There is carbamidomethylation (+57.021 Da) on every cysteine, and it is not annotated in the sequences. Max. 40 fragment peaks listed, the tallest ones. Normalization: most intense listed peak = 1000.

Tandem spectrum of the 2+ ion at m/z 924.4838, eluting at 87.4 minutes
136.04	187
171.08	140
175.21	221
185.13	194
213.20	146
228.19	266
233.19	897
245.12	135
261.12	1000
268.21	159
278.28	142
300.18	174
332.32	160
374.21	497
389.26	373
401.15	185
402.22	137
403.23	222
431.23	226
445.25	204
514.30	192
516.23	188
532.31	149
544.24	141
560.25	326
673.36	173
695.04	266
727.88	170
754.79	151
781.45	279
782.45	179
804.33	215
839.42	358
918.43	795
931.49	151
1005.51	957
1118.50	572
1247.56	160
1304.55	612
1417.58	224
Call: VAPYLGELSPW(+31.99)VDTLR - highly likely
Modifications: dioxidation on W11
Error: +3.5 ppm
Cleavages seen: 10 of 15
Order not fixed by the main ion series: V1-A2, P10-D13, T14-L15
Fragment ions:
136.04	187 immonium Y
171.08	140 b2
175.21	221 y1
185.13	194 n/a
213.20	146 n/a
228.19	266 n/a
233.19	897 n/a
245.12	135 n/a
261.12	1000 n/a
268.21	159 b3
278.28	142 n/a
300.18	174 n/a
332.32	160 n/a
374.21	497 n/a
389.26	373 y3
401.15	185 n/a
402.22	137 n/a
403.23	222 a4
431.23	226 b4
445.25	204 n/a
514.30	192 n/a
516.23	188 a5
532.31	149 n/a
544.24	141 b5
560.25	326 y9++
673.36	173 n/a
695.04	266 n/a
727.88	170 n/a
754.79	151 n/a
781.45	279 n/a
782.45	179 n/a
804.33	215 y6-NH3
839.42	358 y14++
918.43	795 y7
931.49	151 n/a
1005.51	957 y8
1118.50	572 y9
1247.56	160 y10
1304.55	612 y11
1417.58	224 y12

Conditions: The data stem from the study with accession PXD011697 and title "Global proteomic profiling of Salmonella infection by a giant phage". organism=Salmonella phage SPN3US. Proteins were subjected to digestion with trypsin. The instrument was Orbitrap Fusion Lumos. Fragments were measured at unit resolution, so match them within 0.5 m/z.